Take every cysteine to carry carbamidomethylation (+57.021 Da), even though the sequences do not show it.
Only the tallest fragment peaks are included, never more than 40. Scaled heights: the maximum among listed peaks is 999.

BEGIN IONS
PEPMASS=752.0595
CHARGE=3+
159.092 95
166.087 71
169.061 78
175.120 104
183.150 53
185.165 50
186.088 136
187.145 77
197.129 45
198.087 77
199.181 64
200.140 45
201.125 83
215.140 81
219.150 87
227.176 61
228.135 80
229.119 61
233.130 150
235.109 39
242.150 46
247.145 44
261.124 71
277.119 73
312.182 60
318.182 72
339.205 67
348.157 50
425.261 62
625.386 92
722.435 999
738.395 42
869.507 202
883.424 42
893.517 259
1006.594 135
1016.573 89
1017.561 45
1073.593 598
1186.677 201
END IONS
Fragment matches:
722.435 → y6
1073.593 → y9
869.507 → y7
1186.677 → y10
233.130 → int PY-CO
186.088 → b2
175.120 → y1
625.386 → y5
1016.573 → y8
201.125 → int SI
215.140 → int TL
169.061 → b2-NH3
187.145 → int TL-CO
318.182 → int LGF
261.124 → int PY
199.181 → int LL-CO
425.261 → y3
227.176 → int LL
312.182 → y2
348.157 → int PYS
197.129 → int TL-H2O
235.109 → int SF
Sequence: ANPYSSFSTLLGFFPSIIHR (99%)
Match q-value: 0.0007 | Observed mass: 2253.157 Da

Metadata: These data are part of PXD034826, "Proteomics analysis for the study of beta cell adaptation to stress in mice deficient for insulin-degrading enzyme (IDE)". Species: Mus musculus. Conditions of this sample: strain: NOD; material: pancreatic islets. Proteolysis was carried out with trypsin. The experiment used timsTOF as its mass spectrometer. Multiply charged fragments may be listed at their singly charged m/z, since the data were charge-deconvoluted.